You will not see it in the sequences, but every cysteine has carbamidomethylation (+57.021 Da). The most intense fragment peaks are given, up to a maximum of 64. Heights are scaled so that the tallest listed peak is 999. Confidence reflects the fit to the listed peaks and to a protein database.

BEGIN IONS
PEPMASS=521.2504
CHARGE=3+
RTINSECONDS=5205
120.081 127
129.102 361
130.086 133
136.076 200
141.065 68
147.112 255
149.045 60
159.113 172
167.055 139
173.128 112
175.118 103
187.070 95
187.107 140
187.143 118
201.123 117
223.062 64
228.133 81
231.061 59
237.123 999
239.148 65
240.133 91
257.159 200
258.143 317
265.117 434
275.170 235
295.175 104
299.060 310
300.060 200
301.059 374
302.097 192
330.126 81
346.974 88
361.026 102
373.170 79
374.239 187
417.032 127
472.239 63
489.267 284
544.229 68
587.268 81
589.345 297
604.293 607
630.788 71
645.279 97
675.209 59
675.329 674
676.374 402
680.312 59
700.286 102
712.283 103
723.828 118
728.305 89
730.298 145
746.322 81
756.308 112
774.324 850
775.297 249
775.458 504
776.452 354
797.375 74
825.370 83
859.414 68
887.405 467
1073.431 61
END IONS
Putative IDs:
1. ISVTYEGLADDVQK, carrying an aluminium ion in place of three protons (+23.958 Da) at an undetermined site (very likely, 90%)
From protein: Pyruvate kinase (BATR1942_12375, A0ABM5M011)
Protein's organism: Bacillus atrophaeus
Assigned peaks: [(147.112, "y1"), (275.170, "y2"), (374.239, "y3"), (489.267, "y4"), (604.293, "y5"), (675.329, "y6"), (201.123, "b2"), (774.324, "b7"), (887.405, "b8"), (129.102, "y1-H2O"), (130.086, "y1-NH3"), (257.159, "y2-H2O"), (258.143, "y2-NH3"), (472.239, "y4-NH3"), (587.268, "y5-NH3"), (756.308, "b7-H2O"), (173.128, "a2"), (859.414, "a8"), (302.097, "internal ADD"), (330.126, "internal DDV"), (136.076, "imm. Y")]

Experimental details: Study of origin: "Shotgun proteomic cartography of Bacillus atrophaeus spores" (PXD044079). The sample is from Bacillus atrophaeus ATCC 9372. Sample details: strain: ATCC 9372; material: spores; extract: SDS-PAGE single band, trypsin digest. Proteolytic enzyme: trypsin. Analysis was carried out on Q Exactive HF.